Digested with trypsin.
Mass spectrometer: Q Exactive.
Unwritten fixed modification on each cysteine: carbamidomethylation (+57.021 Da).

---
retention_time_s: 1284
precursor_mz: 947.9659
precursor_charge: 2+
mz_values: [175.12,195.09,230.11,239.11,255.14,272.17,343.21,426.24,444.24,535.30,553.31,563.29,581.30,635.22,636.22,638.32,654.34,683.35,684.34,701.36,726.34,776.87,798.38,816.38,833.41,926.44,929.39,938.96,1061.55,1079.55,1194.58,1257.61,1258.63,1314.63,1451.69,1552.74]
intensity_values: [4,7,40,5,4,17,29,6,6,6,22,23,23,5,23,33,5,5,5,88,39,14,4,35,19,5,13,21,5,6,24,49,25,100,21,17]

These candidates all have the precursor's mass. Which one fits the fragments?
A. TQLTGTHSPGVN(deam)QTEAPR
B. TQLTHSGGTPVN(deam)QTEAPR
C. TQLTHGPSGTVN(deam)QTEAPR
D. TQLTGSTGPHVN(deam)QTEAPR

Pick C, TQLTHGPSGTVN(deam)QTEAPR. Matched b and y ions by option: 14 for A, 16 for B, 18 for C and 14 for D.

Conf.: very high, 99%
Interpreted peaks:
175.12: y1
195.09: int HG
230.11: b2
239.11: int TH
255.14: y2-NH3
272.17: y2
343.21: y3
426.24: b4-H2O
444.24: b4
553.31: a5
563.29: b5-H2O
581.30: b5
638.32: b6
683.35: y6-H2O
701.36: y6
726.34: y14++
776.87: b15++
798.38: y7-H2O
816.38: y7
833.41: y16++
938.96: prec-H2O++
1061.55: b11-H2O
1079.55: b11
1194.58: b12
1257.61: y12
1314.63: y13
1451.69: y14
1552.74: b15